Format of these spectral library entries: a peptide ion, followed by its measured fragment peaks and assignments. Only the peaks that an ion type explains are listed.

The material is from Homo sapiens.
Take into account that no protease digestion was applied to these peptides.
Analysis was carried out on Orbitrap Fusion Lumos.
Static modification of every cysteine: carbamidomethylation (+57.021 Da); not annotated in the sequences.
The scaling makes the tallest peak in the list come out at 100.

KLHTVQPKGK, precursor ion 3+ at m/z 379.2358
{101.071, 14} <imm Q>
{110.071, 30} <imm H>
{129.102, 75} <y(1)-H2O+>
{130.086, 6} <y(1)-NH3+>
{147.113, 8} <y(1)+>
{186.123, 7} <y(2)-H2O+>
{204.134, 37} <y(2)+>
{223.156, 4} <internal-LH-CO>
{226.155, 34} <internal-PK>
{239.113, 16} <internal-HT>
{251.150, 23} <internal-LH>
{281.178, 5} <b(5)-H2O++>
{283.175, 4} <internal-PKG>
{290.182, 5} <b(5)++>
{314.218, 6} <y(3)-H2O+>
{332.228, 22} <y(3)+>
{361.234, 5} <b(3)-H2O+>
{362.217, 11} <b(3)-NH3+>
{411.270, 8} <y(4)-H2O+>
{429.281, 100} <y(4)+>
{462.281, 12} <b(4)-H2O+>
{463.262, 8} <b(4)-NH3+>
{466.240, 8} <internal-HTVQ>
{480.293, 19} <b(4)+>
{540.313, 44} <y(5)-NH3+>
{551.366, 19} <a(5)+>
{557.340, 7} <y(5)+>
{561.352, 8} <b(5)-H2O+>
{579.365, 6} <b(5)+>
{656.409, 10} <y(6)+>
{690.392, 15} <b(6)-NH3+>
{707.417, 9} <b(6)+>
{757.456, 27} <y(7)+>
{876.503, 45} <y(8)-H2O+>
{894.514, 48} <y(8)+>
{989.585, 26} <b(9)+>
{1007.595, 14} <y(9)+>
How sure: firm